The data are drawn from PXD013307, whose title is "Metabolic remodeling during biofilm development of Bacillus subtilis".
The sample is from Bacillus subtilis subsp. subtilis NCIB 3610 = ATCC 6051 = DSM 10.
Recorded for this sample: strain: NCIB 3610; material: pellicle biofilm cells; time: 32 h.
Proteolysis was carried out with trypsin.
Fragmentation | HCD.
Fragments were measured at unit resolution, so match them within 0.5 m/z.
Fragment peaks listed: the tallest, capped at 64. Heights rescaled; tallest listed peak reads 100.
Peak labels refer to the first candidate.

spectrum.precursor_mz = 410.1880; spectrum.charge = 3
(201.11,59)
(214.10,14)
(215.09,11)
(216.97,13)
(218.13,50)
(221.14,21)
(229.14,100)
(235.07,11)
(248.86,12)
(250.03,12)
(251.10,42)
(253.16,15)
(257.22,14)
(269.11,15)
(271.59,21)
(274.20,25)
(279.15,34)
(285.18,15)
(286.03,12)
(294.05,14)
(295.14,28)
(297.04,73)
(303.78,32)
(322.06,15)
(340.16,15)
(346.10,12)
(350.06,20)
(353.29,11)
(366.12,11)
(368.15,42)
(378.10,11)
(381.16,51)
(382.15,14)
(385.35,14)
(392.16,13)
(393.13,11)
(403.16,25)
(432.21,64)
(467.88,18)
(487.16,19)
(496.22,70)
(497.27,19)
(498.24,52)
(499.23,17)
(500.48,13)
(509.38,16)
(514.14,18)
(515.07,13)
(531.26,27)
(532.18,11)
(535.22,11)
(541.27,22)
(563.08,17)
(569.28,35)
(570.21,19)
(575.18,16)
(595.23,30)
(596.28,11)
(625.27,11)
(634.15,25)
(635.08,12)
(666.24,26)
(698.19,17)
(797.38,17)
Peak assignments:
* 218.13 = y2
* 381.16 = y3
* 496.22 = y4
* 595.23 = y5
* 666.24 = y6
* 797.38 = y7
* 467.88 = y8++
* 541.27 = y9++
* 295.14 = b2
* 432.21 = b3
* 563.08 = b4
* 634.15 = b5
* 382.15 = y3 isotope
* 497.27 = y4 isotope
* 596.28 = y5 isotope
* 635.08 = b5 isotope
Possible identities:
* FM(+15.99)HMAVDYAK 0.98
Modified residues: oxidation on M2; Chemical formula: C55H81N13O15S2; Precursor error: +0.4 ppm; Matched intensity: 31%; Protein: Xylose isomerase (xylA, P0CI80); Residues: 218-227; Measured neutral mass: 1227.542 Da; Residues whose order the peaks leave open: A9-K10